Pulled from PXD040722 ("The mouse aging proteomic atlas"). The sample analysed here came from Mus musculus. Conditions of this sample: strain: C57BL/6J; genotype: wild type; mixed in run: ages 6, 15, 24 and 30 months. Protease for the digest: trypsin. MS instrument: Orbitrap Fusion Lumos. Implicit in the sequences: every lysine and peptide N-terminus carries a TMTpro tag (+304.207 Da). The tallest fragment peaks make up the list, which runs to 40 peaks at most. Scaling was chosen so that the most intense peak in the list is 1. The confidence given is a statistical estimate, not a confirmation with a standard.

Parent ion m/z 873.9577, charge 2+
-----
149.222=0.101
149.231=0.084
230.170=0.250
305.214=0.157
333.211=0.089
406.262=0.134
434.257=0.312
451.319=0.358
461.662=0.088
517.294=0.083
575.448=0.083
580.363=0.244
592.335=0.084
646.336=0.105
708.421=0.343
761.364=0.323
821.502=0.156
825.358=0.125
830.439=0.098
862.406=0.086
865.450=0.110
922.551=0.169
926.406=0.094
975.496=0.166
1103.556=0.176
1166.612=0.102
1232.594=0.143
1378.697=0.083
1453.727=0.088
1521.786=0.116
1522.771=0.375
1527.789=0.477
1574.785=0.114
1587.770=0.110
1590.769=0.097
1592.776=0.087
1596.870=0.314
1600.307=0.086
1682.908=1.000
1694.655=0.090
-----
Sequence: EM[+15.9949]EDTIQEK 99%
Monoisotopic mass: 1745.9003 Da | Precursor error: +0.3 ppm | Matched intensity: 46% | Backbone bonds with an ion: 7 of 8 | Taxon: Mus musculus | Neutral mass: 1745.901 Da
Explained peaks: 305.214 (whole tag), 406.262 (a1), 434.257 (b1), 451.319 (y1), 517.294 (b2-CH4SO), 580.363 (y2), 646.336 (b3-CH4SO), 708.421 (y3), 761.364 (b4-CH4SO), 821.502 (y4), 825.358 (b4), 862.406 (b5-CH4SO), 865.450 (prec-NH3^2+), 922.551 (y5), 926.406 (b5), 975.496 (b6-CH4SO), 1103.556 (b7-CH4SO), 1166.612 (y7), 1232.594 (b8-CH4SO)